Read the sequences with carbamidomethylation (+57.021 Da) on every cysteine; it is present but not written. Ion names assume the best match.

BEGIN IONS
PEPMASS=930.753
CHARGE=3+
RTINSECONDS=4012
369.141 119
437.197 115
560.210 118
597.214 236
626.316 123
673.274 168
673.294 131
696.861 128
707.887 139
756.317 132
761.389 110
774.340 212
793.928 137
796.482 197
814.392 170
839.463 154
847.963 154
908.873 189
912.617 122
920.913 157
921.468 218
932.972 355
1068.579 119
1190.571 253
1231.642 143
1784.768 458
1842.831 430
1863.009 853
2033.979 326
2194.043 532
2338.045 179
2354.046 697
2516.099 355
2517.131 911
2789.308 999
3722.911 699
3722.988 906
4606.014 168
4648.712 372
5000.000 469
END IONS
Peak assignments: {"839.46": "y(7)+", "707.89": "y(12)++", "2033.98": "y(18)+", "2194.04": "y(19)+", "2354.05": "y(20)+", "2517.13": "y(21)+", "597.21": "b(4)+"}
Interpretation: LCYCCCSDGSIAIYDIHNQSLIK (prob. 0.90)
Modifications: only the fixed ones | Molecular formula: C117H184N32O39S4 | Calculated monoisotopic mass: 2789.2281 Da | Matched intensity: 24% | Neutral mass: 2789.237 Da

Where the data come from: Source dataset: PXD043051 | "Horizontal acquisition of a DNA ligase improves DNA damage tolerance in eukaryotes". The biological material was derived from Adineta vaga. Proteolysis was carried out with trypsin. The data come from timsTOF Pro.